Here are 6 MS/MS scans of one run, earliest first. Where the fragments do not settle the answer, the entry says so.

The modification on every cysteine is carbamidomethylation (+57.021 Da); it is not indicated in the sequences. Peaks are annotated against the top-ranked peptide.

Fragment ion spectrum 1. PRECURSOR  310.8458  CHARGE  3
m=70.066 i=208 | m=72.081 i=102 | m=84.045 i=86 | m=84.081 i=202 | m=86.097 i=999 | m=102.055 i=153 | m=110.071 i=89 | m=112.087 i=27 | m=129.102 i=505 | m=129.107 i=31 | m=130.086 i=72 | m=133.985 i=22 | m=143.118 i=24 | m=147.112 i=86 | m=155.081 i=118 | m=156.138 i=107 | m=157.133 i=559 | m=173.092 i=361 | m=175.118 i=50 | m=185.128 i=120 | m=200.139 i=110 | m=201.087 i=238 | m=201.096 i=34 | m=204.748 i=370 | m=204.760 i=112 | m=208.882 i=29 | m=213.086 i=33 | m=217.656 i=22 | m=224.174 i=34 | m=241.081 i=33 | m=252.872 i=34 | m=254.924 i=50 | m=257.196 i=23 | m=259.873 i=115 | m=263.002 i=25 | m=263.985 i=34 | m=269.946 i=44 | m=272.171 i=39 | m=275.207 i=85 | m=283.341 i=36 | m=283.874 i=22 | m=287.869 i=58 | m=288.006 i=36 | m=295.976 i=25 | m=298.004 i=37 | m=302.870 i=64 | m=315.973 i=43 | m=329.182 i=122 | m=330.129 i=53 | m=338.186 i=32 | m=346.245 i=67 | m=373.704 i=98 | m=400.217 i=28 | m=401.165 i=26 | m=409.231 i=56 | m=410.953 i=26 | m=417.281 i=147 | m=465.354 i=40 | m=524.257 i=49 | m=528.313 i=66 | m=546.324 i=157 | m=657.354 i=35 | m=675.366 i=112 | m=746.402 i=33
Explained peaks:
E-H2O immonium	84.05
K-NH3 immonium	84.08
L/I immonium	86.10
E immonium	102.06
y1-H2O+	129.10
y1-NH3+	130.09
y1+	147.11
a2+	157.13
internal-AE-CO	173.09
b2+	185.13
internal-AK	200.14
internal-AE	201.09
y2-H2O+	257.20
y2+	275.21
y6-H2O++	329.18
internal-AEE	330.13
y6++	338.19
y3+	346.25
y7++	373.70
internal-EAAK	400.22
internal-AEEA	401.17
y4+	417.28
y5-H2O+	528.31
y5+	546.32
y6-H2O+	657.35
y6+	675.37
y7+	746.40
Sequence: ALAEEAAKK - confident, 99%

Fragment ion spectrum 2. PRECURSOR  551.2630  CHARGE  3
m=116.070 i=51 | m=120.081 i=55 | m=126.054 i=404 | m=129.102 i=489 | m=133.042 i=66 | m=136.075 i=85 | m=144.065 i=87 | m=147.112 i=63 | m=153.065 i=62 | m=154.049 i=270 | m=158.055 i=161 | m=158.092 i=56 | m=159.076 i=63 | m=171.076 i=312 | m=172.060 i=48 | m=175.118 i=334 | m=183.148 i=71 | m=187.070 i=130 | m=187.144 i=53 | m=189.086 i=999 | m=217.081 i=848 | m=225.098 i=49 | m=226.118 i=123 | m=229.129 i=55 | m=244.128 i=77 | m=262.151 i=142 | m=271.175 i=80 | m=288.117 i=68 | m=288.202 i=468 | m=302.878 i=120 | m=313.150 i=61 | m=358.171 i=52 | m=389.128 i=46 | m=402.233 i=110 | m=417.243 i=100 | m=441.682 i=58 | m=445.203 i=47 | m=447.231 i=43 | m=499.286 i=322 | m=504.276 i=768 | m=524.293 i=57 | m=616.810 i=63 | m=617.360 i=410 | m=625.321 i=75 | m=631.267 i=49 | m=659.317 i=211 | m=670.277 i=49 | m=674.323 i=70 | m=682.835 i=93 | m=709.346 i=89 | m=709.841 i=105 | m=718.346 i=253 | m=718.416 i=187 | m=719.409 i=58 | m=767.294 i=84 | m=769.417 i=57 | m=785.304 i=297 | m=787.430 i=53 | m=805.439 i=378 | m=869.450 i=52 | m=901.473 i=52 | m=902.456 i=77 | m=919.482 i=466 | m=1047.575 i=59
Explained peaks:
y1-NH3+	158.09
internal-AD-CO	159.08
y1+	175.12
internal-AD	187.07
a2+	189.09
b2+	217.08
y4-NH3++	244.13
y2-NH3+	271.18
b3+	288.12
y2+	288.20
internal-DKN	358.17
internal-ADSD	389.13
y3+	417.24
internal-SDKN	445.20
y4+	504.28
y9++	524.29
y11-NH3++	616.81
y5+	617.36
y11++	625.32
y12-NH3++	674.32
y12++	682.84
y13-H2O++	709.35
y13-NH3++	709.84
y13++	718.35
y7-H2O+	787.43
y7+	805.44
y8-H2O+	901.47
y8-NH3+	902.46
y8+	919.48
y9+	1047.58
Sequence: SEADSDKNSTISELR - confident, 99%
Likely interfering peptide: HSQTTDDPLCPPGTK, 3+, precursor 551.92. Ions: y1+ 147.11, b2+ 225.10, y4+ 402.23, y5+ 499.29, y6+ 659.32, b6+ 670.28, b7+ 785.30, y8+ 869.45

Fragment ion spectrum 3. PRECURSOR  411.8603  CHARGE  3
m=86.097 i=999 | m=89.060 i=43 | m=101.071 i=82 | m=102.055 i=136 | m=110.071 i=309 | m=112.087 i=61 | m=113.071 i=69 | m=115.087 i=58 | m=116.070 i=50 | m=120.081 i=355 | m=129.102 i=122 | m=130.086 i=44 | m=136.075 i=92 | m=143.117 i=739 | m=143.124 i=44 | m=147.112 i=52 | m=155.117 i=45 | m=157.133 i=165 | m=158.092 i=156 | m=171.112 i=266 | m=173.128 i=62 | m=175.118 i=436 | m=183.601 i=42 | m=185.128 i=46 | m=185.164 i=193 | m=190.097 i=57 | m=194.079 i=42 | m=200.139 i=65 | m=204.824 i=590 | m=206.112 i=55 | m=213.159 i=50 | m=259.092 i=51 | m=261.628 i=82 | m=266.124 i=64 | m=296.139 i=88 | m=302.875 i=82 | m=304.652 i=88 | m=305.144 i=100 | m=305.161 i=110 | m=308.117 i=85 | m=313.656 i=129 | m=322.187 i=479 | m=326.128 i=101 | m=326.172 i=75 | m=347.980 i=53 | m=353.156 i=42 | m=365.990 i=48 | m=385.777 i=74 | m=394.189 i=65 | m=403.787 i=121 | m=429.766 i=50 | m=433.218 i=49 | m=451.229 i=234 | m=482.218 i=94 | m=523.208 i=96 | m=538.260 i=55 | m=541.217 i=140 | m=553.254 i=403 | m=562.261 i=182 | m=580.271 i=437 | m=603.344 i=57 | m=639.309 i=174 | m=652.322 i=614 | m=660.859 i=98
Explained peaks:
L/I immonium	86.10
Q immonium	101.07
E immonium	102.06
H immonium	110.07
R-NH3 immonium	112.09
F immonium	120.08
y1-NH3+	158.09
y1+	175.12
internal-EE	259.09
internal-HQ	266.12
y2-NH3+	305.16
b3-H2O+	308.12
y2+	322.19
b3+	326.13
internal-HQS	353.16
y3-H2O+	433.22
y3+	451.23
b5-H2O+	523.21
b5+	541.22
y4-H2O+	562.26
y4+	580.27
Sequence: GMHQSIEEFR - fairly confident, 95%

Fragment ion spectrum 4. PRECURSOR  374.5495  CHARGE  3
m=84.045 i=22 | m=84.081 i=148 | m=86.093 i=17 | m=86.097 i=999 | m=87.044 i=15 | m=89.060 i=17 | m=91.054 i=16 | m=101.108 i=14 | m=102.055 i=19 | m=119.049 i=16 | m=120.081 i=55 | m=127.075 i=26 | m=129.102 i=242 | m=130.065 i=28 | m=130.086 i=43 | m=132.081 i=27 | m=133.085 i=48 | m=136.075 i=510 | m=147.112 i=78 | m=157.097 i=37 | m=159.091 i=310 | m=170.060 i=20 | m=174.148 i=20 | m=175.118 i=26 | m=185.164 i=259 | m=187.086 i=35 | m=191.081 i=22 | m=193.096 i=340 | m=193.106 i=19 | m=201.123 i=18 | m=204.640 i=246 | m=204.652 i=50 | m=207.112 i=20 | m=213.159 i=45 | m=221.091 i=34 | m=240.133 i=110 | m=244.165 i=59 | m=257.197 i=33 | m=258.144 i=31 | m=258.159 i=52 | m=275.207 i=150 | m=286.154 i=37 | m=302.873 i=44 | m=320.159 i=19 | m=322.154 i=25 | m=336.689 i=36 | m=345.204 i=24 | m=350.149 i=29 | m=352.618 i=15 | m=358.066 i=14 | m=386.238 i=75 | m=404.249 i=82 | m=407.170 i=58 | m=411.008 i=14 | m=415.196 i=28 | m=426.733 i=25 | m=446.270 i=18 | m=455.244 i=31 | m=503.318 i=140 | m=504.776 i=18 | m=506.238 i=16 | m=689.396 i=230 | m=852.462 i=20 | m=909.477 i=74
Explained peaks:
E-H2O immonium	84.05
K-NH3 immonium	84.08
L/I immonium	86.10
K immonium	101.11
E immonium	102.06
y1-H2O+	129.10
y1-NH3+	130.09
Y immonium	136.08
y1+	147.11
internal-VG	157.10
W immonium	159.09
a2+	185.16
internal-GY-CO	193.10
b2+	213.16
internal-GY	221.09
internal-EK-H2O	240.13
y2-H2O+	257.20
internal-EK	258.14
internal-WV-CO	258.16
y2+	275.21
internal-WV	286.15
internal-VGY	320.16
internal-YW-CO	322.15
y5-NH3++	336.69
y5++	345.20
internal-YW	350.15
y3-H2O+	386.24
y3+	404.25
internal-GYW	407.17
internal-WVE	415.20
y6++	426.73
y7++	455.24
y4+	503.32
y8++	504.78
internal-VGYW	506.24
y5+	689.40
y6+	852.46
y7+	909.48
Sequence: IVGYWVEKK - confident, 99%

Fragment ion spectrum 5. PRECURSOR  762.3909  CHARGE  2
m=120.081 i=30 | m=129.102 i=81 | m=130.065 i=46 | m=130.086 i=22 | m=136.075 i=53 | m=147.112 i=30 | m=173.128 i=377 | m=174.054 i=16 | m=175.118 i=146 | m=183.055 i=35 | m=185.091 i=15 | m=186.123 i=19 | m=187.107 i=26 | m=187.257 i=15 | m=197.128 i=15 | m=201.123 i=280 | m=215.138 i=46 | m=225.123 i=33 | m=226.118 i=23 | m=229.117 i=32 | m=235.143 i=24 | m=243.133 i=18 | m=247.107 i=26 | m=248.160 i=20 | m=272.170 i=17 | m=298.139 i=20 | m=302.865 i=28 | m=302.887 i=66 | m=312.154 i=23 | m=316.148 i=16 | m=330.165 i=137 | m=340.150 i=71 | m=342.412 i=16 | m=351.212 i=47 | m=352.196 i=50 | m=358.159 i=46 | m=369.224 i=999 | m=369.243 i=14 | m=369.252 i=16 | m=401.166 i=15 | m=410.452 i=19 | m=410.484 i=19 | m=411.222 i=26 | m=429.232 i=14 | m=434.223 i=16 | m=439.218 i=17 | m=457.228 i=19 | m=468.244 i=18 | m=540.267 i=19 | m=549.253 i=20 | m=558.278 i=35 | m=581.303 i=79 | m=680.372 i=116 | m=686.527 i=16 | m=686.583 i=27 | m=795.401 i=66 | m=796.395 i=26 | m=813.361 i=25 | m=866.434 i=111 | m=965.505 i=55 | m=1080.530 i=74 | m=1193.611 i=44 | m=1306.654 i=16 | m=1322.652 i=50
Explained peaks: no assignments
Sequence: unidentified

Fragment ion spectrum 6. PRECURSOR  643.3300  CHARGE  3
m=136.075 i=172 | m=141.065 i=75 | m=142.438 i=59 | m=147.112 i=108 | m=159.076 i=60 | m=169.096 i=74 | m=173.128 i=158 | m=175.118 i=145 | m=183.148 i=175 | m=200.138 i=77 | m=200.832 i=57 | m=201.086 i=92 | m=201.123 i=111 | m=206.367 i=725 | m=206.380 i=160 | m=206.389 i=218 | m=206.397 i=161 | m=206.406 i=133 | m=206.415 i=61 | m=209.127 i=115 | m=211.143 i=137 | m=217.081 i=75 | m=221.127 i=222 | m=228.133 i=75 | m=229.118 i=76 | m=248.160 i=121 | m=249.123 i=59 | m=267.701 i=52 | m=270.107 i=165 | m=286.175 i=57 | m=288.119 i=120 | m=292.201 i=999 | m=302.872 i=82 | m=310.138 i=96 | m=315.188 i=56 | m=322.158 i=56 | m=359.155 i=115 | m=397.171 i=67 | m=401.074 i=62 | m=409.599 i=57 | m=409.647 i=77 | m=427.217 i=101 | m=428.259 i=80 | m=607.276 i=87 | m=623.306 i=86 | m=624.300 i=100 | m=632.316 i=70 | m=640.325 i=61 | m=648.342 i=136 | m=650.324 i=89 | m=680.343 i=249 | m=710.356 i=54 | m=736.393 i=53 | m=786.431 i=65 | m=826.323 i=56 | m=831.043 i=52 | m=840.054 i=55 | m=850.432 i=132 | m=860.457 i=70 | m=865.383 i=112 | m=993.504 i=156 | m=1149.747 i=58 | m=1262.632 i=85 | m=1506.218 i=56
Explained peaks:
b2-H2O+	141.07
y1+	147.11
b2+	159.08
y2+	248.16
b3-H2O+	270.11
b3+	288.12
b4+	359.16
y5+	623.31
y12-CH4SO++	648.34
y12++	680.34
y6+	736.39
y7-CH4SO+	786.43
y7+	850.43
y11+	1262.63
Sequence: ASEAPLPPDSLNIM(ox)DITK - fairly confident, 90%

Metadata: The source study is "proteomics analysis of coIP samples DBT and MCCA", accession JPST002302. The sample material stems from Mus musculus. Heart lysates in RIPA buffer immunoprecipitated with anti-DBT, anti-MCCA or IgG on protein G beads; tryptic peptides analysed label-free by nanoLC C18 on Q Exactive HF, positive ESI, data-dependent acquisition. Conditions of this sample: genotype: wild type; treatment: IgG control pull-down. Proteins were proteolysed with trypsin. Ions fragmented via HCD.